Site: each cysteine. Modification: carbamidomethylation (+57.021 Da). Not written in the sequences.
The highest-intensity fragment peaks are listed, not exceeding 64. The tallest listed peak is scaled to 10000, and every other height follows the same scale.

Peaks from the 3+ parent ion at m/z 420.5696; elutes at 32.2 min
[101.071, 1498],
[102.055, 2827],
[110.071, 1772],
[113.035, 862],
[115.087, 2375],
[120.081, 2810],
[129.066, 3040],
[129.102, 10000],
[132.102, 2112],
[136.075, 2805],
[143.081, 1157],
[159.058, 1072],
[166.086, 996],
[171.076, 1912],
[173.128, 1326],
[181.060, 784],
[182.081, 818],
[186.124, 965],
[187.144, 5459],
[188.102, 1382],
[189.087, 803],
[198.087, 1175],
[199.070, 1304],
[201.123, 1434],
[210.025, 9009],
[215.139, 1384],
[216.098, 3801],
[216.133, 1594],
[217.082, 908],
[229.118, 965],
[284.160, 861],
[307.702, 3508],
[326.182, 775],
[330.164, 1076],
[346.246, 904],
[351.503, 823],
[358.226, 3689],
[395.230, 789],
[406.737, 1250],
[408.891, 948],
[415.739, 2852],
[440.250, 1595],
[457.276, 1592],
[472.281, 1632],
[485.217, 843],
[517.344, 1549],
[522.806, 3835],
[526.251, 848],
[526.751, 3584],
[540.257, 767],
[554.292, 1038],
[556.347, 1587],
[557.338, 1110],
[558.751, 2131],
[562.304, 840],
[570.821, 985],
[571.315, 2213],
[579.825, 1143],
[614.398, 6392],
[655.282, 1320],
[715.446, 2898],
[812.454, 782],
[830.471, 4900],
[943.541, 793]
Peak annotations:
132.102 y1
517.344 y4
614.398 y5
307.702 y5²⁺
715.446 y6
358.226 y6²⁺
830.471 y7
415.739 y7²⁺
472.281 y8²⁺
522.806 y9²⁺
579.825 y10²⁺
216.098 b2
812.454 y7-H2O
406.737 y7-H2O²⁺
570.821 y10-H2O²⁺
571.315 y10-NH3²⁺
198.087 b2-H2O
199.070 b2-NH3
188.102 a2
330.164 TLD internal
Proposed sequence: TNTLDTPTKRL
Posterior probability: 99%
Precursor mass error: -0.9 ppm
Explained intensity: 37%
Precursor neutral mass: 1258.687 Da
Stretches of unproven order: T8-R10

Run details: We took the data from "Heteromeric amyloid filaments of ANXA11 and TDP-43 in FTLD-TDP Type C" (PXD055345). Organism of origin: Homo sapiens. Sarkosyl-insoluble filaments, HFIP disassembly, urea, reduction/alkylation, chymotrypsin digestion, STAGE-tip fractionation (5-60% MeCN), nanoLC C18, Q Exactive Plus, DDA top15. Protease: chymotrypsin. The instrument was Q Exactive Plus, and the fragmentation method was HCD.